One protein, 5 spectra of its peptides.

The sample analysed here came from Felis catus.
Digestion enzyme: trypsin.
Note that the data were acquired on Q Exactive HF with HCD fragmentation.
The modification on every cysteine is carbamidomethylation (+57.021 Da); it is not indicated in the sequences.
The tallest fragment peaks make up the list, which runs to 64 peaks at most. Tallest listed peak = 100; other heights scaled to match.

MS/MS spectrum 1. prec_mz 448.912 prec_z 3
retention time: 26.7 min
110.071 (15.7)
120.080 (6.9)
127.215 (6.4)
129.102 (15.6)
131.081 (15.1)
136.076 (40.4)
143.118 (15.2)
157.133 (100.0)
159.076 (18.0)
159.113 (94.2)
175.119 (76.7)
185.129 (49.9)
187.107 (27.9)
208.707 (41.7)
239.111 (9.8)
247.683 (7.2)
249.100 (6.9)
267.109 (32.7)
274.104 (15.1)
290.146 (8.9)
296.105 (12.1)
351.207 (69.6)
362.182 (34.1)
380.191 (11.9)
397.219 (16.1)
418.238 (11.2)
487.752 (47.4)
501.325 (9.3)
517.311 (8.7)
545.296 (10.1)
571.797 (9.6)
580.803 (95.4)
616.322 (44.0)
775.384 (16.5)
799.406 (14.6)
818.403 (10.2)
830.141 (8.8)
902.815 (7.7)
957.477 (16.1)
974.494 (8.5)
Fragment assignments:
157.133 → a2
580.803 → y11 2+
159.113 → SV-CO internal
175.119 → y1
351.207 → y6 2+
185.129 → b2
487.752 → y9 2+
616.322 → y12 2+
187.107 → SV internal
159.076 → AS internal
957.477 → y9-NH3
131.081 → AS-CO internal
274.104 → SAD internal
799.406 → y7-NH3
571.797 → y11-H2O 2+
501.325 → y4
974.494 → y9
Suggested sequence: LASVSADAEVARR
Confidence: 0.99

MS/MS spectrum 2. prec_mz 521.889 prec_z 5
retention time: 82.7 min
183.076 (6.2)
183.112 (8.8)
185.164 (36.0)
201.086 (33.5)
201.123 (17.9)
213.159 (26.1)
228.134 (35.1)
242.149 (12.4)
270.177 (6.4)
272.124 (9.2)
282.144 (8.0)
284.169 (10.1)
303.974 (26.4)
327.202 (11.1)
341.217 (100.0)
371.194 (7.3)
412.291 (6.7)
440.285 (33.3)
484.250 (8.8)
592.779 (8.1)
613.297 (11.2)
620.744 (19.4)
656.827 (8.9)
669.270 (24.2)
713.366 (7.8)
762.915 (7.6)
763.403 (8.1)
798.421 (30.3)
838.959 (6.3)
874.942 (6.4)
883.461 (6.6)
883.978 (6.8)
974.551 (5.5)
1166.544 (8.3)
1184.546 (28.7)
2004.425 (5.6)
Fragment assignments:
341.217 → b3
185.164 → a2
228.134 → VQ internal
201.086 → AE internal
440.285 → b4
798.421 → y14 2+
1184.546 → y10
213.159 → b2
201.123 → VT internal
242.149 → AVA internal
613.297 → y5
327.202 → VQV internal
284.169 → y2
272.124 → AEA internal
656.827 → y11 2+
484.250 → y4
183.112 → VT-H2O internal
1166.544 → y10-H2O
592.779 → y10 2+
713.366 → y12 2+
371.194 → y6 2+
412.291 → a4
883.461 → y16 2+
838.959 → y15-H2O 2+
183.076 → AE-H2O internal
Suggested sequence: IVQVVTAEAVAVLKGEQEKEAEHK
Confidence: 0.99

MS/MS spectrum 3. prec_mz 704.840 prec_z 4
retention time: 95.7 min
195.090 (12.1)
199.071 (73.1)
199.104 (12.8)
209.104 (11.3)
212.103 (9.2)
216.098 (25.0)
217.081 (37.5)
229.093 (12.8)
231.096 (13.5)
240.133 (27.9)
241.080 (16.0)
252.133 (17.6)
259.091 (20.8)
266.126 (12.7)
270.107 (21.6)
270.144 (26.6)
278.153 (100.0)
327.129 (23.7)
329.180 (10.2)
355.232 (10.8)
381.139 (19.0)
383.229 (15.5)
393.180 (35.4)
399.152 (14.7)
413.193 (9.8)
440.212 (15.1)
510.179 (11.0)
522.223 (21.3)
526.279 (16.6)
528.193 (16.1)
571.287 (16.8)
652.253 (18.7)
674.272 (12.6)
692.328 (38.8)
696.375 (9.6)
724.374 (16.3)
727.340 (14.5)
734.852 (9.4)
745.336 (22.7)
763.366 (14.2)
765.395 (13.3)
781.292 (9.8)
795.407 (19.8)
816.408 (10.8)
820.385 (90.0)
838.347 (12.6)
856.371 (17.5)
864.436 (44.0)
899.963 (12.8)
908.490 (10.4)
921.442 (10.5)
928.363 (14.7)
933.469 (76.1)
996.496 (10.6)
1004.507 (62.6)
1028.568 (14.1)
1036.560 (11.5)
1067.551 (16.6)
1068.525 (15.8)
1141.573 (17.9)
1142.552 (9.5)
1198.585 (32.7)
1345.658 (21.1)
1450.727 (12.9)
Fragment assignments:
278.153 → y2
820.385 → y8
933.469 → y9
199.071 → b2-H2O
1004.507 → y10
864.436 → y17 2+
692.328 → y6
217.081 → b2
393.180 → y3
1198.585 → y12
270.144 → APT internal
327.129 → b3-H2O
522.223 → y4
1345.658 → y13
259.091 → EE internal
1141.573 → y11
252.133 → APT-H2O internal
571.287 → y11 2+
241.080 → EE-H2O internal
383.229 → PTAL internal
727.340 → b14-H2O 2+
763.366 → y7
231.096 → TE internal
765.395 → y15 2+
899.963 → y18 2+
266.126 → GHA internal
209.104 → HA internal
329.180 → EKA internal
413.193 → FGHA internal
Suggested sequence: DTQGTEEEKAPTALFGHALGAGLEDMK
Confidence: 0.99

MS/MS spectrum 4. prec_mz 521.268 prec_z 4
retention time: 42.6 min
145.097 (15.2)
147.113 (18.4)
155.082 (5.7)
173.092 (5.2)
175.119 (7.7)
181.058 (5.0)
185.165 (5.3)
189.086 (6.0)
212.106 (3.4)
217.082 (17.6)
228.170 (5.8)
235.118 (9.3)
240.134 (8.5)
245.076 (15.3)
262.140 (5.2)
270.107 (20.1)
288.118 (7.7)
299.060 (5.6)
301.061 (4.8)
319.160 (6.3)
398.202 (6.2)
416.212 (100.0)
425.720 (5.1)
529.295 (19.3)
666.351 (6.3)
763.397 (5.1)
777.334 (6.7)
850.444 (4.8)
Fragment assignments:
416.212 → y4
270.107 → PGD internal
529.295 → y5
147.113 → y1
217.082 → DE-CO internal
245.076 → DE internal
235.118 → PH internal
319.160 → y3
666.351 → y6
398.202 → y4-H2O
228.170 → b2
155.082 → PG internal
262.140 → y2
763.397 → y7
425.720 → y8 2+
850.444 → y8
Suggested sequence: VKDEFGAEKEVSPHIPGDK
Confidence: 0.99

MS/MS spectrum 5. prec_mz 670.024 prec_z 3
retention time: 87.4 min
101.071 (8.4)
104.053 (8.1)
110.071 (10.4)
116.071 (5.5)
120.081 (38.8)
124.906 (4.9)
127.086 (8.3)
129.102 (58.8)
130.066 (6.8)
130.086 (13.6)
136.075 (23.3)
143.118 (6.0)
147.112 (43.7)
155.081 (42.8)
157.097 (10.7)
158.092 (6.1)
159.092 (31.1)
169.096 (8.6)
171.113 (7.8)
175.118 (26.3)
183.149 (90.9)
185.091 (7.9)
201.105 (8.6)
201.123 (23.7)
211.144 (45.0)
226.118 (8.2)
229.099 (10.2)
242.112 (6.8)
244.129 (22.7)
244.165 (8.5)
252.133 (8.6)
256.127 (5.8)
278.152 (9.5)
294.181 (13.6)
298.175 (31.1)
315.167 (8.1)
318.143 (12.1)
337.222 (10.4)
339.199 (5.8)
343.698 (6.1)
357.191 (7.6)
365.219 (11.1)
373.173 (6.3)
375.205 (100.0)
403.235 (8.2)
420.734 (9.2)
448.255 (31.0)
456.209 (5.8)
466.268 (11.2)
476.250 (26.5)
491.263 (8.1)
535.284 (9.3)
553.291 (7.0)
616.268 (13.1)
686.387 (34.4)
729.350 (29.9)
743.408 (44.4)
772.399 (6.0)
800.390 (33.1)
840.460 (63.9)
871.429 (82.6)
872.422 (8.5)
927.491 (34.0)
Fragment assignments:
375.205 → y3
183.149 → PI-CO internal
871.429 → b8
840.460 → y8
129.102 → y1-H2O
211.144 → PI internal
743.408 → y7
147.112 → y1
155.081 → PG internal
686.387 → y6
927.491 → y9
800.390 → b7
159.092 → immonium W
298.175 → PIS internal
729.350 → b6
476.250 → y4
201.123 → IS internal
244.129 → b2
130.086 → y1-NH3
616.268 → b5
466.268 → PGPLT internal
365.219 → PGPL internal
157.097 → SP-CO internal
229.099 → PM internal
278.152 → y2
420.734 → y8 2+
169.096 → AP internal
252.133 → PGP internal
201.105 → PM-CO internal
127.086 → PG-CO internal
226.118 → b2-H2O
104.053 → immonium M
185.091 → SP internal
171.113 → GL internal
357.191 → y3-H2O
242.112 → SPG internal
373.173 → b3
343.698 → y6 2+
772.399 → a7
143.118 → GL-CO internal
Suggested sequence: KDEWGLAAPISPGPLTPMK
Confidence: 0.99

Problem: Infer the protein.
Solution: Microtubule-associated protein (MAP2, A0ABI7YUH5).